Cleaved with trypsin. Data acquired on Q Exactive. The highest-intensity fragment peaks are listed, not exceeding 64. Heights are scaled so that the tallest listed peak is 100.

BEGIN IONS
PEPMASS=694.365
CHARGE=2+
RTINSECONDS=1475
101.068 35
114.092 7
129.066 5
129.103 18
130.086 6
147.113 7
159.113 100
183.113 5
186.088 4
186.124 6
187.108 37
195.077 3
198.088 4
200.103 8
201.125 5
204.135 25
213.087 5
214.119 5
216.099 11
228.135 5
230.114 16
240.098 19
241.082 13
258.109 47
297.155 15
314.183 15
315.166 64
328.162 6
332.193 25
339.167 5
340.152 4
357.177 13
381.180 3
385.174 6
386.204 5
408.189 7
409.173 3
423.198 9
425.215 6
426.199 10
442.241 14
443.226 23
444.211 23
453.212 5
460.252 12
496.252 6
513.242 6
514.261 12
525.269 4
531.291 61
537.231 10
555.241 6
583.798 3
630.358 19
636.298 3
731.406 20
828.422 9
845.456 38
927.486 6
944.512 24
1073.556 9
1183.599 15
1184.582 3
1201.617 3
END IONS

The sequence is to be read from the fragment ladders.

The precursor appears at m/z 694.365 with charge 2+; its neutral mass is 1386.715 Da.

The y series goes from the C-terminus, and its starting value is water plus a proton (19.018):
y1 147.113: +128.095 = K
y2 204.135: +57.022 = G
y3 332.193: +128.058 = Q
y4 460.252: +128.059 = Q
y5 531.291: +71.039 = A
y6 630.358: +99.067 = V
y7 731.406: +101.048 = T
y8 845.456: +114.050 = N
y9 944.512: +99.056 = V
y10 1073.556: +129.044 = E
y11 1201.617: +128.061 = Q
The last y ion falls 186.11 short of MH+, which corresponds to a gap that could be S + V

The b series goes from the N-terminus, and its starting value is a proton (1.007):
b2 187.108: +186.101 = a gap that could be S + V
b3 315.166: +128.058 = Q
b4 444.211: +129.045 = E
b(n) 1184.582: +740.371 = a gap of unknown composition
Gap between the last b ion and the whole peptide (MH+, less water): 185.13 = a gap that could be G + K

From these steps alone: <gap 186.101>QEVNTVAQQGK.

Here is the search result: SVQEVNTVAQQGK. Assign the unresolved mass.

186.101: SV, 186.100 by calculation
The peptide's calculated mass is 1386.710 Da.

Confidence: near certain, 99%
Fragment matches:
129.103	y1-H2O
130.086	y1-NH3
147.113	y1
159.113	a2
183.113	int TV-H2O
186.088	int QG
186.124	y2-H2O
187.108	b2
198.088	int NT-H2O
200.103	int AQ
201.125	int TV
204.135	y2
214.119	int VN
216.099	int NT
228.135	int VQ
230.114	int QE-CO
240.098	int QE-H2O
258.109	int QE
297.155	b3-H2O
314.183	y3-H2O
315.166	b3
328.162	int AQQ
332.193	y3
339.167	int VQE-H2O
357.177	int VQE
386.204	int NTVA
426.199	b4-H2O
442.241	y4-H2O
443.226	y4-NH3
444.211	b4
460.252	y4
514.261	y5-NH3
525.269	b5-H2O
531.291	y5
630.358	y6
731.406	y7
828.422	y8-NH3
845.456	y8
927.486	y9-NH3
944.512	y9
1073.556	y10
1183.599	y11-H2O
1184.582	b11
1201.617	y11